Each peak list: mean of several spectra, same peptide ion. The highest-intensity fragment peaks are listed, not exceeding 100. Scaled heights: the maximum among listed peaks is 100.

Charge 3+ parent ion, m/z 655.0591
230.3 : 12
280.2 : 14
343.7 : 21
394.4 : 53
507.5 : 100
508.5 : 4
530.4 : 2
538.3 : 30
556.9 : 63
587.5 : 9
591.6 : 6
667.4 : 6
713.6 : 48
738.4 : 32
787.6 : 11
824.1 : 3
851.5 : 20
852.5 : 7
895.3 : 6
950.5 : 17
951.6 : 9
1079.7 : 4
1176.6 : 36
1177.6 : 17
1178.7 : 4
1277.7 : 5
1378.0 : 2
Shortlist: {"(+229.16)-K(+229.16)VTPEVIAEYTVR": "highly likely", "(+229.16)-K(+229.16)VTPEVIAQ(+0.98)YTVR": "less likely"}
Theoretical neutral mass: 1962.1556 Da | Explained intensity: 91%
Annotated peaks (best match): b2++ 343.7 | b3++ 394.4 | b5++ 507.5 | y4+ 538.3 | b6++ 556.9 | b1+ 587.5 | y5+ 667.4 | b9++ 713.6 | y6+ 738.4 | b3+ 787.6 | y7+ 851.5 | y7+ iso1 852.5 | b12++ 895.3 | y8+ 950.5 | y8+ iso1 951.6 | y9+ 1079.7 | y10+ 1176.6 | y10+ iso1 1177.6 | y11+ 1277.7

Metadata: The material is from Zea mays. Ion dissociation was performed by CID. The fragment scans are low resolution (about ±0.5 m/z).